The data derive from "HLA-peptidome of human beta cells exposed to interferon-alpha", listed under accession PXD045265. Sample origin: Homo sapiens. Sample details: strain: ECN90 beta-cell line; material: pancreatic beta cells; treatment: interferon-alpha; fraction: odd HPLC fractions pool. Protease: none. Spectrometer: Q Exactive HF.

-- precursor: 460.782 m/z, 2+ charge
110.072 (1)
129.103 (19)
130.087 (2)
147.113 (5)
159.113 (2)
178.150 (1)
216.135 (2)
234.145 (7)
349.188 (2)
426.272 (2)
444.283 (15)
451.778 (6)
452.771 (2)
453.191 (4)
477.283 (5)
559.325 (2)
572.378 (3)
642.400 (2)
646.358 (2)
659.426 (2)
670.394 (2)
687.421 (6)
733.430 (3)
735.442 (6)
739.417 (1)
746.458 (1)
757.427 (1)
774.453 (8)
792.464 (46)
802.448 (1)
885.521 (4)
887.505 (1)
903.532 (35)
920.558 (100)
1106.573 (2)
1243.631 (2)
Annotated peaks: y1 +K = 147.113; y2 +S = 234.145; y4 +PL = 444.283; y5 +K = 572.378; y6 +Y = 735.442; y7 +G = 792.464; b3 +KGY = 349.188; b4 +K = 477.283; b6 +PL = 687.421; b7 +S = 774.453; y1-H2O = 129.103; y1-NH3 = 130.087; y2-H2O = 216.135; y4-H2O = 426.272; b6-NH3 = 670.394; b7-NH3 = 757.427; a6 = 659.426; a7 = 746.458; prec-H2O^2 = 451.778; prec = 920.558
Peptide: KGYKPLSK
Confidence in the match: confident, 99%
Also possible: none in contention
Modifications: none; Monoisotopic mass: 919.5491 Da; Backbone bonds with an ion: 6 of 7; Protein's organism: Homo sapiens